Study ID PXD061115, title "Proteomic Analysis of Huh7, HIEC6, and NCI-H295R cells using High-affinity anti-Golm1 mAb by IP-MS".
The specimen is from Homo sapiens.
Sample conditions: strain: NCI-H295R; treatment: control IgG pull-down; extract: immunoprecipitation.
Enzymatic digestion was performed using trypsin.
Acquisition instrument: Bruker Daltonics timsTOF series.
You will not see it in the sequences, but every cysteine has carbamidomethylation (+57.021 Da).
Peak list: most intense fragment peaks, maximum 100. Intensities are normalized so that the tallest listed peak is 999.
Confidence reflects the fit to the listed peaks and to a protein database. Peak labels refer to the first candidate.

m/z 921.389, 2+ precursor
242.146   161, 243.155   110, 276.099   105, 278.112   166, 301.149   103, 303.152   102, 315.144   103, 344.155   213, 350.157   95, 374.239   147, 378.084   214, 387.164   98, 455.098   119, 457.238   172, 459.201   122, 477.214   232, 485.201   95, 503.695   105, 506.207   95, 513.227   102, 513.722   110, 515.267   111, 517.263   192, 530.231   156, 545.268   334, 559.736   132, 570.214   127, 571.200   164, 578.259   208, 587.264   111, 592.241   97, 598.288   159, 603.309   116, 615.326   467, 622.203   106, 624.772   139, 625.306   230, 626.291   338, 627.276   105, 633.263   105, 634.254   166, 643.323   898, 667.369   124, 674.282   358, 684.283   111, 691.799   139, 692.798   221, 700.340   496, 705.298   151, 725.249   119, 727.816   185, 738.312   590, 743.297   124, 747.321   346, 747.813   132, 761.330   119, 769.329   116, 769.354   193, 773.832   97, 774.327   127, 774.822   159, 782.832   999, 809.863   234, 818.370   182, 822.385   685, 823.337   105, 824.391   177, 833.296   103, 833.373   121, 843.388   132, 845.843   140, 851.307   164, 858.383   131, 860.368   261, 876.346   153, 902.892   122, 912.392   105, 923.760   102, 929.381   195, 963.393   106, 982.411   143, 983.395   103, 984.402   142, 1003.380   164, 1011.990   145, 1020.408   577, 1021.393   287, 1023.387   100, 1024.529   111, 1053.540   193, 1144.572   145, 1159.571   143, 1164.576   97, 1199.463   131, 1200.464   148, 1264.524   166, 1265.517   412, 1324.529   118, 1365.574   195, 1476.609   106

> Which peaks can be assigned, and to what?
b2 242.146
y2 278.112
internal-TQA 301.149
internal-GAW 315.144
internal-QSGA 344.155
b5 457.238
y4-H2O 459.201
y4 477.214
internal-CPFT 506.207
internal-PFTQA 545.268
y5 578.259
a6 615.326
b6-H2O 625.306
b6-NH3 626.291
b6 643.323
b7 700.340
y7 822.385
b8 860.368
parent-H2O^2+ 912.392
y8 982.411
b9-NH3 1003.380
b9 1020.408
y10 1199.463
y10 13C 1200.464
b11 1264.524
b12 1365.574
b13-NH3 1476.609

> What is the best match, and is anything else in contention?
{"LQSGAWGCCPFTQAVC": 0.99}

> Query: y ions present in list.
y2, y4, y5, y7, y8 and y10.